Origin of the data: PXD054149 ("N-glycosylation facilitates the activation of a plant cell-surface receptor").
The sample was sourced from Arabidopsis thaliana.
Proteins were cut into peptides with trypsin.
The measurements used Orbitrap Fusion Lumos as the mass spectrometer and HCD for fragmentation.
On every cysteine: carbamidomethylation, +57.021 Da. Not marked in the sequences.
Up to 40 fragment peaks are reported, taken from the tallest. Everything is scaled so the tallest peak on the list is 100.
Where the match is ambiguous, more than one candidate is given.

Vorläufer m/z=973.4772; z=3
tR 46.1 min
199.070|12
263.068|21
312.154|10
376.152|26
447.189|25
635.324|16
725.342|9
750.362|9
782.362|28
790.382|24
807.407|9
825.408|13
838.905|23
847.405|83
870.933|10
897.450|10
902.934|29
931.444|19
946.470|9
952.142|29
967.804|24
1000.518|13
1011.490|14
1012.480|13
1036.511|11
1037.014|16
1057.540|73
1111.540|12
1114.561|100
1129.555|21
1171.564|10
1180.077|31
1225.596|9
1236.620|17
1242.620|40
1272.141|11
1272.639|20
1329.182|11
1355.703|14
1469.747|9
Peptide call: unassigned
Precursor neutral mass: 2917.410 Da